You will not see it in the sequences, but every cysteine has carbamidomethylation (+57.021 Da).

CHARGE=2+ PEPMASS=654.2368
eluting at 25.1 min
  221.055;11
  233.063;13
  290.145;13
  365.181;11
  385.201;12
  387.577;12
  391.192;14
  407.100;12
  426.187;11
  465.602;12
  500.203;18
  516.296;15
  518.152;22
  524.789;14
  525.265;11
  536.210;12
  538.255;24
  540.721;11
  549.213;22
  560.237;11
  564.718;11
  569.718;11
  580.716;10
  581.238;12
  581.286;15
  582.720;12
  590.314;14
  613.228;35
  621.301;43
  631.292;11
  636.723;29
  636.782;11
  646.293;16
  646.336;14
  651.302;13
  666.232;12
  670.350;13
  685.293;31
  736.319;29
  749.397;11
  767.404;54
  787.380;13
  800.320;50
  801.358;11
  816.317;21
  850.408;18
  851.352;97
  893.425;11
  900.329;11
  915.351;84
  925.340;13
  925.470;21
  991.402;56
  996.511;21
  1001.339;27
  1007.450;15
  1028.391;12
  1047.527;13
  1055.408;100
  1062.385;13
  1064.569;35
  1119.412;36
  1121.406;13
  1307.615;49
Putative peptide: GMGM(+15.99)DDM(+15.99)FTDR (prob. 99%)
Molecular formula: C50H78N14O21S3 | Monoisotopic mass: 1306.4628 Da | Precursor error: -2.9 ppm | Observed mass: 1306.459 Da
Explained peaks:
  221.055;11 n/a
  233.063;13 n/a
  290.145;13 y(2)
  365.181;11 n/a
  385.201;12 n/a
  387.577;12 n/a
  391.192;14 y(3)
  407.100;12 n/a
  426.187;11 n/a
  465.602;12 n/a
  500.203;18 n/a
  516.296;15 n/a
  518.152;22 n/a
  524.789;14 n/a
  525.265;11 n/a
  536.210;12 n/a
  538.255;24 y(4)
  540.721;11 n/a
  549.213;22 n/a
  560.237;11 n/a
  564.718;11 n/a
  569.718;11 n/a
  580.716;10 n/a
  581.238;12 n/a
  581.286;15 n/a
  582.720;12 n/a
  590.314;14 n/a
  613.228;35 n/a
  621.301;43 y(5)-CH4SO
  631.292;11 n/a
  636.723;29 n/a
  636.782;11 n/a
  646.293;16 n/a
  646.336;14 n/a
  651.302;13 n/a
  666.232;12 n/a
  670.350;13 n/a
  685.293;31 y(5)
  736.319;29 y(6)-CH4SO
  749.397;11 n/a
  767.404;54 n/a
  787.380;13 n/a
  800.320;50 y(6)
  801.358;11 n/a
  816.317;21 n/a
  850.408;18 n/a
  851.352;97 y(7)-CH4SO
  893.425;11 n/a
  900.329;11 n/a
  915.351;84 y(7)
  925.340;13 n/a
  925.470;21 n/a
  991.402;56 n/a
  996.511;21 n/a
  1001.339;27 n/a
  1007.450;15 n/a
  1028.391;12 n/a
  1047.527;13 n/a
  1055.408;100 y(9)-CH4SO
  1062.385;13 y(8)
  1064.569;35 n/a
  1119.412;36 y(9)
  1121.406;13 n/a
  1307.615;49 n/a

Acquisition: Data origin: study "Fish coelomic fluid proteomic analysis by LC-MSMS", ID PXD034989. The sample was digested using trypsin. The mass spectrometer was timsTOF Pro.